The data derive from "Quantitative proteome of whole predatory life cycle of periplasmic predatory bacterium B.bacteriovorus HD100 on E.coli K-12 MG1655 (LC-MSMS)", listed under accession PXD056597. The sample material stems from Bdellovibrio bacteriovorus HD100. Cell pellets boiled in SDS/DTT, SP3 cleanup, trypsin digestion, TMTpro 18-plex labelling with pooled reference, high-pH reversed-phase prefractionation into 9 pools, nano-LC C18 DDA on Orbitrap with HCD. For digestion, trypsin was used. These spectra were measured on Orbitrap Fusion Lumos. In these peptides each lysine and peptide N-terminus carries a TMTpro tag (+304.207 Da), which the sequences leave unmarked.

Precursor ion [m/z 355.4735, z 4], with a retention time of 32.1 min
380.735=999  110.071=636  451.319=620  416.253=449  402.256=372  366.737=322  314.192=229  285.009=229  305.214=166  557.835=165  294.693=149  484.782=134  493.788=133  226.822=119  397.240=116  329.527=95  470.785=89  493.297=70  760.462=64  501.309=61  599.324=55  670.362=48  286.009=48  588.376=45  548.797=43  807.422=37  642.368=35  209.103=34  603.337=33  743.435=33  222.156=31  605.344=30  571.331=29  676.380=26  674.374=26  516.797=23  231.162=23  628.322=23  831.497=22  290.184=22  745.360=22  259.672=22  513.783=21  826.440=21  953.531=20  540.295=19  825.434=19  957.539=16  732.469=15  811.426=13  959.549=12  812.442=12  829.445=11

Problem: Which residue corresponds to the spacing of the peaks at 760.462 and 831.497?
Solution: gap=71.035; residue=alanine (A); residue mass=71.037

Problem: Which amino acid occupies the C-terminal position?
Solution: Lysine, written K.

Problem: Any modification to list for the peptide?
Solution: Nope.

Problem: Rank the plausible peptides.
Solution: RGLEAHK (almost certain)

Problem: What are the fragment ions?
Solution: 451.319 is y1 +K | 588.376 is y2 +H | 294.693 is y2++ | 231.162 is b1++ +R | 259.672 is b2++ +G | 760.462 is b4 +LE | 380.735 is b4++ | 831.497 is b5 +A | 416.253 is b5++ | 484.782 is b6++ +H | 501.309 is b2-NH3 | 743.435 is b4-NH3 | 732.469 is a4 | 209.103 is int AH | 110.071 is imm H | 305.214 is tag ion

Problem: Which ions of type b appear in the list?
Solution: b1, b2, b4, b5 and b6.

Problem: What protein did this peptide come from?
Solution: SigmaB regulation protein RsbU (B9G79_15580, A0A1Z3NBN1), residues 131 to 137 (other genes whose proteins hold it: 3).

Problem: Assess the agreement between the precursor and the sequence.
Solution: Compared with the calculated m/z (355.4735), the error amounts to -0.1 ppm.